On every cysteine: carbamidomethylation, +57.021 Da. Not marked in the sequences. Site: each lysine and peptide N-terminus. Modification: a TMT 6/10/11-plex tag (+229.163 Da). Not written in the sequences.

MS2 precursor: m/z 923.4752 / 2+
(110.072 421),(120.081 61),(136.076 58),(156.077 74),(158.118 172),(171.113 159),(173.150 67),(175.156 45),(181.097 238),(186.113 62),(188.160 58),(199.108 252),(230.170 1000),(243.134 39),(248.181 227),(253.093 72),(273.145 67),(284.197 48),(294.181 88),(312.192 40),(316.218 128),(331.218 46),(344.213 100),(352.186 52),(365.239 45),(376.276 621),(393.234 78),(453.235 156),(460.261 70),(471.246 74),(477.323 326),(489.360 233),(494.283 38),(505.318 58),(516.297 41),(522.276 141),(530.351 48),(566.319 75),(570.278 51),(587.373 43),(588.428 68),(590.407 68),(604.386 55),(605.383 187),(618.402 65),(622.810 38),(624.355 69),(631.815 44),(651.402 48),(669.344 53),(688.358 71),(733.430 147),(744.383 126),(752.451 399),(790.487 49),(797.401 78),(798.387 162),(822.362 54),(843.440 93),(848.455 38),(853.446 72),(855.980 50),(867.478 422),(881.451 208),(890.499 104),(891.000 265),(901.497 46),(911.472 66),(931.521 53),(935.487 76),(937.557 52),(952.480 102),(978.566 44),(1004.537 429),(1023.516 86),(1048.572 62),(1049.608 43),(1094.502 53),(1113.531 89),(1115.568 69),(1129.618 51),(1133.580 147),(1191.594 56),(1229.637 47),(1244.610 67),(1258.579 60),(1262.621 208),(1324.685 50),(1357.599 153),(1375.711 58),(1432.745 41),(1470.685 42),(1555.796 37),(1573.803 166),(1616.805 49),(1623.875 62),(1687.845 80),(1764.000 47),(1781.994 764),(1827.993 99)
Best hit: YEFELSDEDLK, 0.90
Mods: only the fixed ones
Formula: C78[13C]8H130N14[15N]2O28
Theoretical neutral mass: 1844.9450 Da
Mass error: -4.9 ppm
Matched intensity: 27%
Bond coverage: 10 of 10
Peak annotations:
mz,ion
120.081,immonium F
136.076,immonium Y
230.170,tag ion
365.239,a_1
376.276,y_1
393.234,b_1
489.360,y_2
494.283,a_2
522.276,b_2
604.386,y_3
669.344,b_3
733.430,y_4
798.387,b_4
848.455,y_5
911.472,b_5
935.487,y_6
1048.572,y_7
1113.531,b_7
1324.685,y_9
1357.599,b_9
1470.685,b_10

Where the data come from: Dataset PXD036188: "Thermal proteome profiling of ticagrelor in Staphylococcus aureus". The specimen is from Staphylococcus aureus. Experimental condition: tmt mix: ticagrelor doses and temperatures (2D thermal proteome profiling). Protein digestion was performed with trypsin. Acquired on Q Exactive.